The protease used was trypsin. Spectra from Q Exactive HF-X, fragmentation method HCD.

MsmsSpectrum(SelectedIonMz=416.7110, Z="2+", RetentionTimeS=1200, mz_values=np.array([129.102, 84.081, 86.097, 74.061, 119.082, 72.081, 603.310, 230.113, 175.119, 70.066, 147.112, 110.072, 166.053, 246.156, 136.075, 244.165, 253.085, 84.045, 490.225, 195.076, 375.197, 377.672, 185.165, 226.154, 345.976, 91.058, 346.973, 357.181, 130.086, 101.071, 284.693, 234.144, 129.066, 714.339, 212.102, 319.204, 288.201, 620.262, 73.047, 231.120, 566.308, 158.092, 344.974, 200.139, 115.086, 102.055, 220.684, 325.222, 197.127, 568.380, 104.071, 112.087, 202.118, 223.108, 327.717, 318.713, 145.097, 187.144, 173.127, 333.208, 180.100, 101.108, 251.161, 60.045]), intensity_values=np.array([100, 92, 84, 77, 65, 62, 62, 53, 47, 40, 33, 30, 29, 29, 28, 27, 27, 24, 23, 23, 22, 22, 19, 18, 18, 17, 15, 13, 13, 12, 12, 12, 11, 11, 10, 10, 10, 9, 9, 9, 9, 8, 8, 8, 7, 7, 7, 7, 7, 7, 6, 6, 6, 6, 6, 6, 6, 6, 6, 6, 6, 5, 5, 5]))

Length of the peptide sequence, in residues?
Residue count: 7.

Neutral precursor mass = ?
831.407 Da, calculated as (m/z − 1.00728) × 2.

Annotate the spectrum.
175.119 y_1 +R | 246.156 y_2 +A | 375.197 y_3 +E | 490.225 y_4 +D | 603.310 y_5 +L | 230.113 b_2 +TQ | 158.092 y_1-NH3 | 714.339 y_6-NH3 | 212.102 b_2-H2O | 74.061 a_1 | 202.118 a_2 | 84.045 immonium E-H2O | 86.097 immonium L/I | 101.071 immonium Q | 102.055 immonium E | 112.087 immonium R-NH3

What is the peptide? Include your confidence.
TQLDEAR [confident, 99%]

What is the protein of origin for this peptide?
E3 ubiquitin-protein ligase BRE1B (RNF40, O75150), residues 407 to 413.

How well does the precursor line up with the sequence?
The m/z should be 416.7116 in theory, so the error is -1.4 ppm.